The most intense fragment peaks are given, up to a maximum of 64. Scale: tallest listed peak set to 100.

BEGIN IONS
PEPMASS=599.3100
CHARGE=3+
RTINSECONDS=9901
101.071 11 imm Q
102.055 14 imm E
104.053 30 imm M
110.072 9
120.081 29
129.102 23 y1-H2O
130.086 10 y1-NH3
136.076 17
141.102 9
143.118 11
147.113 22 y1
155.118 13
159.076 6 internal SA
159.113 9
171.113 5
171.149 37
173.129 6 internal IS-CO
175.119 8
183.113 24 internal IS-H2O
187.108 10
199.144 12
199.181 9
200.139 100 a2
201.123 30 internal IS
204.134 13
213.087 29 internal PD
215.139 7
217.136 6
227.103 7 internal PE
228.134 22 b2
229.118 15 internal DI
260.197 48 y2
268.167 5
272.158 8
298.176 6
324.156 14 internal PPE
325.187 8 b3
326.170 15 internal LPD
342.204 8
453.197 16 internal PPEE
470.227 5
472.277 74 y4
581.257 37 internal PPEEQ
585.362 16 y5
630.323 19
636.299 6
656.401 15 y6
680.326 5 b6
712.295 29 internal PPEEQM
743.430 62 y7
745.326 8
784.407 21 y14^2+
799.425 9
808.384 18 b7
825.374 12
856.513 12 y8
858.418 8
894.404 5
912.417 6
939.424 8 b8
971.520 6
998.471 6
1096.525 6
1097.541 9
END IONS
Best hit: NLPPEEQMISALPDIK as its M+1 isotope [85%] or another sequence or form [15%]
PTMs: none; Elemental formula: C79H131N19O26S; Theoretical neutral mass: 1793.9233 Da; Share of listed intensity explained: 69%; Backbone bonds with an ion: 11 of 15; Protein match: Protein phosphatase 1G (PPM1G, O15355); Protein positions: 410-425; Taxon: Homo sapiens; Stretches of unproven order: N1-L2, P4-E6, P13-D14

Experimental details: Species: Homo sapiens. Experimental condition: material: formalin-fixed paraffin-embedded tumor tissue; clinical group: diffuse large B-cell lymphoma; mixed: patient tumor and super-SILAC cell line standard; extract: tryptic peptides, strong anion exchange fractionation. The proteins had been digested by trypsin. Precursor fragmentation: HCD.